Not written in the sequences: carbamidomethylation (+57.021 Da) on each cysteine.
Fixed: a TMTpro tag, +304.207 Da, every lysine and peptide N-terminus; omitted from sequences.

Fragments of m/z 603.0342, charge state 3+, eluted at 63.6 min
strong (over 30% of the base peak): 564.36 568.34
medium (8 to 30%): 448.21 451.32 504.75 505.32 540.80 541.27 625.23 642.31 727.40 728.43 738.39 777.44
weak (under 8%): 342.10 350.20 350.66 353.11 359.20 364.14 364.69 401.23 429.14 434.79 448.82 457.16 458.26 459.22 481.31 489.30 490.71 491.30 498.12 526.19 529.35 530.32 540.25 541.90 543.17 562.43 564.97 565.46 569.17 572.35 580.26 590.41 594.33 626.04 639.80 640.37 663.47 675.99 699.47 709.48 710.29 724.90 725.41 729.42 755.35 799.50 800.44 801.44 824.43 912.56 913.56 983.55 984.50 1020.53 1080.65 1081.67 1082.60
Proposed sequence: LATHPALAQAAVIAR
Assignment confidence: 99%
Chemical formula: C75[13C]7H140N22[15N]2O21; Explained intensity: 20%; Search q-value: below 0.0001; From protein: Siderophore biosynthesis non-ribosomal peptide synthetase modules (KY5_3423, A0A291Q9R1); Taxon: Streptomyces formicae
Annotation: 458.26 y4, 529.35 y5, 799.50 y8, 912.56 y9, 1080.65 y11, 541.27 y11²⁺, 590.41 b3, 727.40 b4, 504.75 b7²⁺, 572.35 b3-H2O, 709.48 b4-H2O, 562.43 a3, 448.21 b6²⁺ or y9-NH3²⁺, 710.29 b4-H2O isotope, 913.56 y9 isotope

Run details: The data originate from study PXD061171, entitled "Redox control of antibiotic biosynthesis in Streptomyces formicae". Sample from Streptomyces formicae. Recorded for this sample: material: whole-cell biomass; medium: SFM agar; time: 5 days growth. The digest was prepared with trypsin. How were the spectra acquired? On Orbitrap Eclipse, using CID. Fragment tolerance: 0.5 m/z.